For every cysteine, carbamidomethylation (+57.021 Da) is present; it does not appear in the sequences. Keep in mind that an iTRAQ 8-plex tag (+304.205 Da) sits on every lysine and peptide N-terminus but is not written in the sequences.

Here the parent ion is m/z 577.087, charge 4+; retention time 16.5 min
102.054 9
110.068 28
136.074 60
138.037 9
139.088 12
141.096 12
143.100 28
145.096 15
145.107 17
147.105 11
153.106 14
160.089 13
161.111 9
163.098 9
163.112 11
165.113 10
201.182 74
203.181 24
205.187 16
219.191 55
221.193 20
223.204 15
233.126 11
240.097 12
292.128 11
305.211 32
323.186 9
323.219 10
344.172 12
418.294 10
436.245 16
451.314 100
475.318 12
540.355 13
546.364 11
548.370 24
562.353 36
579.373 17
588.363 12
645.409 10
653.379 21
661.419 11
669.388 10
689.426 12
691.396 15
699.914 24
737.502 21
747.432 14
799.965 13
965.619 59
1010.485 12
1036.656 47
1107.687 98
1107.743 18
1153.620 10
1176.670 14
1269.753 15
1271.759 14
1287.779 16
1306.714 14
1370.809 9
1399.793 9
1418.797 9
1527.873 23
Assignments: {"102.054": "immonium E", "136.074": "immonium Y", "305.211": "intact tag", "451.314": "y1", "562.353": "y2-NH3", "579.373": "y2", "689.426": "y3-H2O", "691.396": "b7-NH3^2", "699.914": "b7^2", "737.502": "b1", "799.965": "b9^2", "965.619": "b3", "1036.656": "b4", "1107.687": "b5", "1527.873": "b8"}
First choice: KLDAAYQEAQQK (prob. 0.99)
PTMs: only the fixed ones | Formula: C81[13C]21H169N26[15N]3O30 | Calculated mass: 2304.3206 Da | Backbone bonds with an ion: 9 of 11 | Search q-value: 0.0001 | Observed mass: 2304.319 Da | Order not shown by the fragments: L2-D3, Y6-Q7

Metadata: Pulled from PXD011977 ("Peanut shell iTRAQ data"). Biological source: Arachis hypogaea. Recorded for this sample: run type: fraction series; material: shell; extract: high-pH reversed-phase peptide fraction; itraq channels: mixed treatment conditions. The proteins underwent trypsin digestion. Acquired on TripleTOF 5600.